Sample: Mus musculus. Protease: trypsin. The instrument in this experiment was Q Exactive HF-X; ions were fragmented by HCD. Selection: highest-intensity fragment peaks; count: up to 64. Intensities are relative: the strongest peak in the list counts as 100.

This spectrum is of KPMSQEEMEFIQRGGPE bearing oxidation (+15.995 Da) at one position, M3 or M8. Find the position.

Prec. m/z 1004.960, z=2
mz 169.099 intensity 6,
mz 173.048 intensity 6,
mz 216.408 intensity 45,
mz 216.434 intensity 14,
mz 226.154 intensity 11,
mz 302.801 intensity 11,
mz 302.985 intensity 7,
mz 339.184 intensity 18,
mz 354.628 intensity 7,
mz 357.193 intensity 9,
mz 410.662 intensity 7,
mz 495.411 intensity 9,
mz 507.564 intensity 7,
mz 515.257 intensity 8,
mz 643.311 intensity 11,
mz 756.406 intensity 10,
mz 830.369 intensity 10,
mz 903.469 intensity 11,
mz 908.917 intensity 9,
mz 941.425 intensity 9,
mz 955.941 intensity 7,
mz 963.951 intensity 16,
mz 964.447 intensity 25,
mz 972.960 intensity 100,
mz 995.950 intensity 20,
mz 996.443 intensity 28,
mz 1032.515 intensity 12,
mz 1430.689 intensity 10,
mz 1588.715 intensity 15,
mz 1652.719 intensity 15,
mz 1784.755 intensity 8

Looking at b3 at 357.193, b7 at 830.369 and y14 at 1652.719, the match is with M8, not with M3. Modification site M8, peptide KPMSQEEM(ox)EFIQRGGPE.

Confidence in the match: 98%
Marked peaks: parent-CH4SO(2+) = 972.96, parent-NH3(2+) = 996.44, parent-H2O(2+) = 995.95, b3-H2O = 339.18, y14 = 1652.72, y14-CH4SO = 1588.72, y9 = 1032.52, y8 = 903.47, y6 = 643.31, b2 = 226.15, b7 = 830.37, y7 = 756.41, b3 = 357.19, y5 = 515.26